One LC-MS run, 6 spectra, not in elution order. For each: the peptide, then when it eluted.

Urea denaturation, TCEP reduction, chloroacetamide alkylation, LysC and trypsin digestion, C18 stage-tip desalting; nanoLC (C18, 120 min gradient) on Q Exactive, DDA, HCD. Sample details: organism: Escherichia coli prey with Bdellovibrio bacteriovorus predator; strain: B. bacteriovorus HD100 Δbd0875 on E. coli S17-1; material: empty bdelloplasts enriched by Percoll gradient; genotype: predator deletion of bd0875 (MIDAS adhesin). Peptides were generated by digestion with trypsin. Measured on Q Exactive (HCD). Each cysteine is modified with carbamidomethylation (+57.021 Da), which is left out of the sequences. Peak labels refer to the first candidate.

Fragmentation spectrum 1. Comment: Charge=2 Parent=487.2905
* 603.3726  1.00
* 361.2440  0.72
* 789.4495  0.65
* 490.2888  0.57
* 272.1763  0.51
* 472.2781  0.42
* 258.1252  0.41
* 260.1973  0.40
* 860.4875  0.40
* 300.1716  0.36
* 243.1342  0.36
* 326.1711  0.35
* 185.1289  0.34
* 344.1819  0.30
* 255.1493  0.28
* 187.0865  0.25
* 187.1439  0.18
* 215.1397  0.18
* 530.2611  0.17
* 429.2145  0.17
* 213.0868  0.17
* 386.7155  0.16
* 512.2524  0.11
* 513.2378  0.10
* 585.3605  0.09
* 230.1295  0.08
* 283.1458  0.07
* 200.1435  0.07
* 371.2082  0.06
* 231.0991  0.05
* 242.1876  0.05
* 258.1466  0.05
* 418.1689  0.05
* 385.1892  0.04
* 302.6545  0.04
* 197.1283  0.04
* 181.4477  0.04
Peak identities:
- y5, 603.3726
- y3, 361.2440
- y6, 789.4495
- y4, 490.2888
- WL-CO internal, 272.1763
- y4-H2O, 472.2781
- AW internal, 258.1252
- y2, 260.1973
- y7, 860.4875
- WL internal, 300.1716
- LE internal, 243.1342
- LET-H2O internal, 326.1711
- b2, 185.1289
- LET internal, 344.1819
- TL-CO internal, 187.1439
- TL internal, 215.1397
- WLET internal, 530.2611
- WLE internal, 429.2145
- ET-H2O internal, 213.0868
- y6-NH3++, 386.7155
- y5-H2O, 585.3605
- AW-CO internal, 230.1295
- b3, 371.2082
- ET internal, 231.0991
- y2-H2O, 242.1876
- TL-H2O internal, 197.1283
Possible identities: {"LAWLETLK": 0.99}
Elution time: 60.8 minutes

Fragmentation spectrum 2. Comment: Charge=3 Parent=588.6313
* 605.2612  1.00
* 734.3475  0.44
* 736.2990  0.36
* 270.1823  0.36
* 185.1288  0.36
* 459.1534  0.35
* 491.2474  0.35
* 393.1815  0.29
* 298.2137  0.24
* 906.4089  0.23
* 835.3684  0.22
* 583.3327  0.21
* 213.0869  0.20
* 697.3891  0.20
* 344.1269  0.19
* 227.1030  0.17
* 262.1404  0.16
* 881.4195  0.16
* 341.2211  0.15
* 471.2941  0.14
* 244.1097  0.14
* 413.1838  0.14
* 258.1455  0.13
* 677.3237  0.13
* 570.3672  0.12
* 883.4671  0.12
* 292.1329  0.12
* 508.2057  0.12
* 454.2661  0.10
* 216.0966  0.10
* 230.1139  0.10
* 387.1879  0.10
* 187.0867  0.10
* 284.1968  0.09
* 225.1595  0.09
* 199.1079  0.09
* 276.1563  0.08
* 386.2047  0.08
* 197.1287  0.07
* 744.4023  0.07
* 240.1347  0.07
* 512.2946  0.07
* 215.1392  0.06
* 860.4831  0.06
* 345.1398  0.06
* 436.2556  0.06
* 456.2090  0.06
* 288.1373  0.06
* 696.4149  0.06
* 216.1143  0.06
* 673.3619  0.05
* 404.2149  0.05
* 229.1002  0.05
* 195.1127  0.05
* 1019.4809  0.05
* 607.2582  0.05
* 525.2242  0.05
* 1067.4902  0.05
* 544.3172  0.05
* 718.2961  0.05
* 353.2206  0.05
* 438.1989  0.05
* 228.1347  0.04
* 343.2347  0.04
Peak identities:
- y6, 734.3475
- y4, 491.2474
- b6, 697.3891
- y7, 881.4195
- b4, 471.2941
- PEW internal, 413.1838
- y2-H2O, 258.1455
- y5, 677.3237
- b7, 883.4671
- b4-NH3, 454.2661
- y3-NH3, 387.1879
- b2-NH3, 225.1595
- y2, 276.1563
- y3-H2O, 386.2047
- SQE internal, 345.1398
- TQPE internal, 456.2090
- y3, 404.2149
- y8, 1067.4902
- b3, 343.2347
Possible identities: {"KLTQPEWFGWSQEK": 0.99}
Elution time: 47.4 minutes

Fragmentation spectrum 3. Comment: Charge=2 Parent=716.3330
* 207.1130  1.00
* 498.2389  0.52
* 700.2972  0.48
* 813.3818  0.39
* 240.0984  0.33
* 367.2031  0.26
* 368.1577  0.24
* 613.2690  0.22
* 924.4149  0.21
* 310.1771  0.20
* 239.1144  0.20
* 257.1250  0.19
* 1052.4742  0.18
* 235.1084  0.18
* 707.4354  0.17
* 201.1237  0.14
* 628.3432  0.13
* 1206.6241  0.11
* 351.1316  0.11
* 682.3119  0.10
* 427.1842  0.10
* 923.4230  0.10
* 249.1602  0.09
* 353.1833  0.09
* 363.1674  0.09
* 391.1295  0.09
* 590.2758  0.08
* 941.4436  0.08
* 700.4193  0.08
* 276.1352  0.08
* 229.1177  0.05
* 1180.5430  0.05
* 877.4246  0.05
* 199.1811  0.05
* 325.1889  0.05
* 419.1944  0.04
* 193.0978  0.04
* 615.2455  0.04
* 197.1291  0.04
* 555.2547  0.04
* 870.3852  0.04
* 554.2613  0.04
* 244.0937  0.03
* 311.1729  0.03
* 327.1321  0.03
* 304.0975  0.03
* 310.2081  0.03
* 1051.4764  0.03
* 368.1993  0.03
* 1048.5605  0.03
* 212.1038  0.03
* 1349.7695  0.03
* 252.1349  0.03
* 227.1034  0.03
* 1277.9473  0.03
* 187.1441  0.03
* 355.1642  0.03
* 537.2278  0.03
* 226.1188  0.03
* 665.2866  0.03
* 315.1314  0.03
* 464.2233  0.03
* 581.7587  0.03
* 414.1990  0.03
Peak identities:
- a2, 207.1130
- y4, 498.2389
- y6, 700.2972
- y7, 813.3818
- y3, 367.2031
- y5, 613.2690
- y8-NH3, 924.4149
- y2, 310.1771
- QQ internal, 257.1250
- y9-NH3, 1052.4742
- b2, 235.1084
- LS internal, 201.1237
- y8-H2O, 923.4230
- b3, 363.1674
- SDMG internal, 391.1295
- y10-H2O++, 590.2758
- y8, 941.4436
- FQ internal, 276.1352
- y10-NH3, 1180.5430
- DMG internal, 304.0975
Possible identities: {"SFQQQLSDMGYK": 0.99}
Elution time: 36.8 minutes

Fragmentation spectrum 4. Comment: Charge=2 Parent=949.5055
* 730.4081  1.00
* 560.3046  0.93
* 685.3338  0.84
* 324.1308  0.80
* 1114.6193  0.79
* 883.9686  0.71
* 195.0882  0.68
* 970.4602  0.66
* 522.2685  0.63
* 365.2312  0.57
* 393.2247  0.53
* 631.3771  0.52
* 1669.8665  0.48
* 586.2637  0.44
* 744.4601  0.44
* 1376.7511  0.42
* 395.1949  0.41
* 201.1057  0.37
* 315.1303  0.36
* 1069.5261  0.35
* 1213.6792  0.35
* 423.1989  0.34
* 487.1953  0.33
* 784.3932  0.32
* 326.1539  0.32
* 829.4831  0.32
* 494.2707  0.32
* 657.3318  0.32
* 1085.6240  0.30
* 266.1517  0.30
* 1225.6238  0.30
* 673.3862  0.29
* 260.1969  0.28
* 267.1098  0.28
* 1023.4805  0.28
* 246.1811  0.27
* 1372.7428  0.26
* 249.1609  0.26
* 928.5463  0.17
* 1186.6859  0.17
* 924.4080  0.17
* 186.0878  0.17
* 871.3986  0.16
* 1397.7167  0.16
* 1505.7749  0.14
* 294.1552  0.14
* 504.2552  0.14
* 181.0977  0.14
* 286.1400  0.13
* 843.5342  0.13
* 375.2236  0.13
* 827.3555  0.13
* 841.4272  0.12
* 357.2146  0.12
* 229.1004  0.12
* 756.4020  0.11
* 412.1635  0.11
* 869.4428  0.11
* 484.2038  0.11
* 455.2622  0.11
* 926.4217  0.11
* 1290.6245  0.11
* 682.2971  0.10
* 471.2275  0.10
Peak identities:
- y7, 730.4081
- y5, 560.3046
- b6, 685.3338
- GHE internal, 324.1308
- y11, 1114.6193
- GH internal, 195.0882
- b9, 970.4602
- b5, 522.2685
- a4, 365.2312
- b4, 393.2247
- y13, 1376.7511
- GQE internal, 315.1303
- b10, 1069.5261
- y12, 1213.6792
- VGHE internal, 423.1989
- GHEY internal, 487.1953
- b7, 784.3932
- y8, 829.4831
- a5, 494.2707
- a6, 657.3318
- b12, 1225.6238
- y6, 673.3862
- HE internal, 267.1098
- y2, 246.1811
- y9, 928.5463
- GQ internal, 186.0878
- y14, 1505.7749
- VGH internal, 294.1552
- b5-H2O, 504.2552
- VGE internal, 286.1400
- y3, 375.2236
- b8, 841.4272
- y3-H2O, 357.2146
- a7, 756.4020
Possible identities: {"VVGHEYVGEVVGIGQEVK": 0.99}
Elution time: 36.7 minutes

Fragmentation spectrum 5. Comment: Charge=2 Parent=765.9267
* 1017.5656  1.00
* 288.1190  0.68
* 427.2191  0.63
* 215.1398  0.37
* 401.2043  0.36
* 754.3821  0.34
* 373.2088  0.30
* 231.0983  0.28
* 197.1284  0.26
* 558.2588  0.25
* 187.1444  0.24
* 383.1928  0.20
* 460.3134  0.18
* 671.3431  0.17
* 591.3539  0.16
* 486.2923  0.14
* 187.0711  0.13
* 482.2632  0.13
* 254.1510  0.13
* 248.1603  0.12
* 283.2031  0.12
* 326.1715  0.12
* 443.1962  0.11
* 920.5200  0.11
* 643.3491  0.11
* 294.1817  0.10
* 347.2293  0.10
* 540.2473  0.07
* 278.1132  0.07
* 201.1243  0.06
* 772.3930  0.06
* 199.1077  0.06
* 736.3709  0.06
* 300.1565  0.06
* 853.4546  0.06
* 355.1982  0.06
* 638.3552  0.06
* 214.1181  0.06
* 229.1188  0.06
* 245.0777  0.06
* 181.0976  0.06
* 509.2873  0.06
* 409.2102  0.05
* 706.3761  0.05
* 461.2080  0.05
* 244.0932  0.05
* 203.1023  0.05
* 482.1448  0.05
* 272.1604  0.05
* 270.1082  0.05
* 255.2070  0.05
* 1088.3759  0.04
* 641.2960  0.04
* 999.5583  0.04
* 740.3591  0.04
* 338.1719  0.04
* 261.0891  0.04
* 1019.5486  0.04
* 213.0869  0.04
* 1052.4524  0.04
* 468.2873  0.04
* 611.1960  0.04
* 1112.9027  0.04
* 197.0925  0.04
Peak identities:
- y9, 1017.5656
- TEG internal, 288.1190
- PTLD internal, 427.2191
- b2, 215.1398
- b4, 401.2043
- a4, 373.2088
- b2-H2O, 197.1284
- PTLDM internal, 558.2588
- a2, 187.1444
- b4-H2O, 383.1928
- y4, 460.3134
- PTLDML internal, 671.3431
- y5, 591.3539
- b3-H2O, 326.1715
- y8, 920.5200
- y3, 347.2293
- EGI internal, 300.1565
- y9++, 509.2873
- y6, 706.3761
- TLDM internal, 461.2080
- TEG-H2O internal, 270.1082
- y9-H2O, 999.5583
Possible identities: {"ITEGIPTLDMLTVK": 0.98}
Elution time: 82.7 minutes

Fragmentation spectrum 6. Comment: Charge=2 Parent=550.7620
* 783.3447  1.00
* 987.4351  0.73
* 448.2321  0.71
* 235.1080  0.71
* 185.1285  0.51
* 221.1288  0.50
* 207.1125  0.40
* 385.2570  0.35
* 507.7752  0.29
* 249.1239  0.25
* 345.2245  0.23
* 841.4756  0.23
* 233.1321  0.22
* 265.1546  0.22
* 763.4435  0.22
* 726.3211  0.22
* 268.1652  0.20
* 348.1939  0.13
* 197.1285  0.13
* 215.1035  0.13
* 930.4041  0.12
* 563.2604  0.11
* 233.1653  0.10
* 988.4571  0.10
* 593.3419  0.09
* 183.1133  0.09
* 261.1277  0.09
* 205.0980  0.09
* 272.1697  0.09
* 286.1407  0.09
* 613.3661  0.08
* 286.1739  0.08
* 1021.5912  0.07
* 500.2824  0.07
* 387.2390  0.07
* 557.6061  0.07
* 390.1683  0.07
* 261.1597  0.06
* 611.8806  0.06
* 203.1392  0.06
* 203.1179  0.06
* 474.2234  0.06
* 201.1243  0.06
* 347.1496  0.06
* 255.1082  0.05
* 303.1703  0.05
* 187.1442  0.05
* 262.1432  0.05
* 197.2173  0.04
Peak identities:
- y6, 783.3447
- y8, 987.4351
- y3, 448.2321
- y5, 726.3211
- y7, 930.4041
- y4, 563.2604
Possible identities: {"LGFGYDWSR": 0.99}
Elution time: 54.0 minutes